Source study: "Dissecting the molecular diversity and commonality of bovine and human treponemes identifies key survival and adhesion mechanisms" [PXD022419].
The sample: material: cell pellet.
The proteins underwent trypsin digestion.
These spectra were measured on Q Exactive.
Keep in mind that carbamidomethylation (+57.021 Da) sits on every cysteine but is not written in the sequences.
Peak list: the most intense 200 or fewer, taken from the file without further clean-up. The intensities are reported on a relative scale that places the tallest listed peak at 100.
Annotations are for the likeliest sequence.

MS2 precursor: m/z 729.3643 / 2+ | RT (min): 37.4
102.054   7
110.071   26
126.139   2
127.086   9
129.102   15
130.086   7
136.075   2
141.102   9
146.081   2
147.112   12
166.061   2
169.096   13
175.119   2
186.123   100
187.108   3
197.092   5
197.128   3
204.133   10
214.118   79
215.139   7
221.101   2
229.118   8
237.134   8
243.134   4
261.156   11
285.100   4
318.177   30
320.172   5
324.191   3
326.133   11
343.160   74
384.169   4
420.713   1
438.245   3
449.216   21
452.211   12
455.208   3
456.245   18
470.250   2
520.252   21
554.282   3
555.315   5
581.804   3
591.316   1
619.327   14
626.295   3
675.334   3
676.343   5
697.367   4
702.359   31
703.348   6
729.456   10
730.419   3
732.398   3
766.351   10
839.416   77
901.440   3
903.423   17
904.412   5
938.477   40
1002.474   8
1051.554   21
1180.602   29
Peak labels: y1 at 147.112, y2 at 204.133, y3 at 261.156, y4 at 318.177, y5 at 449.216, y6 at 520.252, y7 at 619.327, y8 at 766.351, y9 at 903.423, y9^2 at 452.211, y10 at 1002.474, b2 at 214.118, b3 at 343.160, b4 at 456.245, b5 at 555.315, b7 at 839.416, b8 at 938.477, y1-H2O at 129.102, y1-NH3 at 130.086, y2-NH3 at 187.108, y8-CH4SO at 702.359, b2-NH3 at 197.092, b3-NH3 at 326.133, a2 at 186.123, precursor-CH4SO^2 at 697.367, internal EI-CO at 215.139, internal VE at 229.118, internal VH at 237.134, internal EI at 243.134, internal HM[Oxidation] at 285.100, internal VHM[Oxidation] at 384.169, internal HM[Oxidation]VA at 455.208, Imm-E at 102.054, Imm-H at 110.071
Suggested sequence: NVEIVHM[Oxidation]VAMGGGK - very high
Modified residues: oxidation on M7; Elemental formula: C61H104N18O19S2; Monoisotopic mass: 1456.7167 Da; Neutral mass: 1456.714 Da